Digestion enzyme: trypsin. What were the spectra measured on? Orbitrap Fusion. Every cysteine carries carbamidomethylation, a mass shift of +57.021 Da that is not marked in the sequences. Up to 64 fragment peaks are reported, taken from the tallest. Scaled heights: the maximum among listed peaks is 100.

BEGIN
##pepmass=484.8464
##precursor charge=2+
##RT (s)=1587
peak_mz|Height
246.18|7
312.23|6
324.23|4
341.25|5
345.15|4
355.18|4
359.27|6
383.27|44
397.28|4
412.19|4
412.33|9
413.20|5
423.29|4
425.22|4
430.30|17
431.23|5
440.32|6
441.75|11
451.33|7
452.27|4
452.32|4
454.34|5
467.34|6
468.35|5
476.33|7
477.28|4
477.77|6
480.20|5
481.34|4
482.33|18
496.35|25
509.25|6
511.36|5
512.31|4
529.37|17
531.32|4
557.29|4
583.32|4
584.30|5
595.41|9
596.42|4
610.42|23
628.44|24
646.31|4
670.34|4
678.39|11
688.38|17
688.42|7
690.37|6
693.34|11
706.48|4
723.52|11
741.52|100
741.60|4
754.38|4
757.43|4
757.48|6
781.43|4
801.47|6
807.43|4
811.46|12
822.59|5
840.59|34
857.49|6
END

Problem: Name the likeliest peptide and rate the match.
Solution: KVLVVALVK [confident]

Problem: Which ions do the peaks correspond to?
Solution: 741.52 is y7 | 383.27 is int LVVA | 840.59 is y8 | 628.44 is y6 | 610.42 is b6 | 430.30 is y4 | 529.37 is y5 | 723.52 is b7 | 412.33 is a4 | 476.33 is prec-NH3++ | 246.18 is y2 | 440.32 is b4 | 312.23 is int VLV | 359.27 is y3 | 822.59 is b8 | 341.25 is b3 | 706.48 is b7-NH3 | 423.29 is b4-NH3 | 324.23 is b3-NH3

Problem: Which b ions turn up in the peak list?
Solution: b3, b4, b6, b7 and b8.

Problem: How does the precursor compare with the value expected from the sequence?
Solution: Theoretical m/z = 484.8470, thus error = -1.2 ppm.

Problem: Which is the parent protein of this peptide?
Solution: DUF4136 domain-containing protein (NU08_2016, A0A444W0G5, Flavobacterium anhuiense), residues 41 to 49; it is shared, with other genes numbering 2.

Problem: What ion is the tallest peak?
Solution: The peak at m/z 741.52 is the ion y7, which here means the last 7 residues (LVVALVK), charge 1+.